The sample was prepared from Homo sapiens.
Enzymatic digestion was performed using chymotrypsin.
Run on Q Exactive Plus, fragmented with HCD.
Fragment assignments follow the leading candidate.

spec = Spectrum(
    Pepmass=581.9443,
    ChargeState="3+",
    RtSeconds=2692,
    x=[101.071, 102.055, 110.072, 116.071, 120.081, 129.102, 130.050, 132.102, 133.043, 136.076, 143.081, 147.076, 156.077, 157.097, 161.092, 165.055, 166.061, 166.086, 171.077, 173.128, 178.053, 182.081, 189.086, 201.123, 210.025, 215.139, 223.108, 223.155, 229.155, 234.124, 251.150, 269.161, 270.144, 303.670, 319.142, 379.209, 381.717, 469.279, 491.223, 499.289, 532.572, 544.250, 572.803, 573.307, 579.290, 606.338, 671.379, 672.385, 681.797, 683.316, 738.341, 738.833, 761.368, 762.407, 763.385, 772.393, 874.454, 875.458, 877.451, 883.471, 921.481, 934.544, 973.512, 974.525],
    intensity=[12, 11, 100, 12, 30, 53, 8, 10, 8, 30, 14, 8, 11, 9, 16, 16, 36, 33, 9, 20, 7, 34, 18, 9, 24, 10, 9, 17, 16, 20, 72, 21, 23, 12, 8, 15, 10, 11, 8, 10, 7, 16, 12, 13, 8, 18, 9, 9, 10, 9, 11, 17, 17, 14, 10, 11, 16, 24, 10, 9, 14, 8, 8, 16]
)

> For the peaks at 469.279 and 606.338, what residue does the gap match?
The interval measures 137.059 and matches histidine (H), residue mass 137.059.

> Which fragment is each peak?
132.102 y1 +L
269.161 y2 +H
469.279 y4 +SL
606.338 y5 +H
303.670 y5++
381.717 y7++ +GV
877.451 y8 +D
683.316 y12++
544.250 y14+++ +HQ
251.150 b2 +IH
379.209 b3 +Q
579.290 b5 +AE
681.797 b12++
738.341 b13++ +L
738.833 y13-NH3++
223.155 a2
101.071 immonium Q
102.055 immonium E
110.072 immonium H
133.043 immonium C(cam)

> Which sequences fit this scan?
IHQAEC(+57.02)QDGVHSLHL (0.99)